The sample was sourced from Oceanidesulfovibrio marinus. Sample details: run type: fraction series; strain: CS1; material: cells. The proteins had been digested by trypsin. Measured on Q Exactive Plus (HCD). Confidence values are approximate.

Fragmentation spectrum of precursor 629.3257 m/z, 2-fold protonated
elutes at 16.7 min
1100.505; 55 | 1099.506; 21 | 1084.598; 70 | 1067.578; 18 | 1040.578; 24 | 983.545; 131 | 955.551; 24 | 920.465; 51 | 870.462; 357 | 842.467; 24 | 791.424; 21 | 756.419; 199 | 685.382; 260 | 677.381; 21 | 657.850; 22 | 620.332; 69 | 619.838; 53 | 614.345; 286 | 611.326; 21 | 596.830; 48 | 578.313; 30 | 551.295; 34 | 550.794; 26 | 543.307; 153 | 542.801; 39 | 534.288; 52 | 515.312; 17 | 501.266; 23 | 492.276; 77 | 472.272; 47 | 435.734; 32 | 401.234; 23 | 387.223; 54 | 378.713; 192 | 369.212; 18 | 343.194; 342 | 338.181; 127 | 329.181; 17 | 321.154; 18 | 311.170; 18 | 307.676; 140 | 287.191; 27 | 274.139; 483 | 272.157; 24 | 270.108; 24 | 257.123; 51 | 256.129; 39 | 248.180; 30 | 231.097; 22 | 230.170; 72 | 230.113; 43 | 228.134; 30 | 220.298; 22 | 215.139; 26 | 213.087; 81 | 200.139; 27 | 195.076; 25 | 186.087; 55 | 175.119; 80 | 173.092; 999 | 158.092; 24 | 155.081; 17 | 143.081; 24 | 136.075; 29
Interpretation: (+229.16)-GYQVNEYR (good)
Molecular formula: C53[13C]4H85N14[15N]O17
Intensity explained: 9%
Bonds covered: 6 of 7
Residues the ladder does not order: Y2-Q3
Fragment ions: 175.119 [y1], 338.181 [y2], 287.191 [b1], 578.313 [b3], 677.381 [b4], 791.424 [b5], 920.465 [b6], 158.092 [y1-NH3], 321.154 [y2-NH3], 136.075 [imm(Y)], 230.170 [intact tag]